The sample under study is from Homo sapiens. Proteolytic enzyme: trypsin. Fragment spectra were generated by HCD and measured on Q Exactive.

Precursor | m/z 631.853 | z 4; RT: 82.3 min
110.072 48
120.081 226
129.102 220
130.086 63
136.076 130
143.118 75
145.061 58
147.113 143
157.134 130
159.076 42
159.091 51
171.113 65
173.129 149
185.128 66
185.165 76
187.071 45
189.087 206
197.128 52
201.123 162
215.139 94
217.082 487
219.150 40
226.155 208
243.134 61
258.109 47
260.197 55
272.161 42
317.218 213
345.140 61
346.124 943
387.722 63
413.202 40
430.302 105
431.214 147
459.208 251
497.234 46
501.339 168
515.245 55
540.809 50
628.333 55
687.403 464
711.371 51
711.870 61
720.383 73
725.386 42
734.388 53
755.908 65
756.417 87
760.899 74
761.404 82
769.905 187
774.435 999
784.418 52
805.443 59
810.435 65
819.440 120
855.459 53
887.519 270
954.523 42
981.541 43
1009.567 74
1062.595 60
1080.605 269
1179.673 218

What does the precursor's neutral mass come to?
By the relation M = (m/z − 1.00728) × 4, M is 2523.383 Da.

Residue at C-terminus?
K, lysine.

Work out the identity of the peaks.
y(1) at 147.11; y(2) at 260.20; y(3) at 317.22; y(4) at 430.30; y(5) at 501.34; y(7) at 687.40; y(8) at 774.44; y(8)^2 at 387.72; y(9) at 887.52; b(2) at 217.08; b(3) at 346.12; b(4) at 459.21; b(14)^2 at 734.39; b(15)^2 at 769.91; b(16)^2 at 819.44; y(1)-H2O at 129.10; y(1)-NH3 at 130.09; y(8)-H2O at 756.42; b(14)-H2O^2 at 725.39; b(15)-H2O^2 at 760.90; b(16)-H2O^2 at 810.44; a(2) at 189.09; a(4) at 431.21; internal-VA-CO at 143.12; internal-SG at 145.06; internal-AL-CO at 157.13; internal-GE-CO at 159.08; internal-VA at 171.11; internal-VT-CO at 173.13; internal-AL at 185.13; internal-GE at 187.07; internal-VT at 201.12; internal-EI-CO at 215.14; internal-PK at 226.16; internal-EI at 243.13; internal-GEA at 258.11; internal-TVA at 272.16; internal-SGEA at 345.14; b(15)-H2O^2 isotope at 761.40

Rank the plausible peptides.
SEEIPKPSKDGVTVAVISGEALGIK, probability 0.99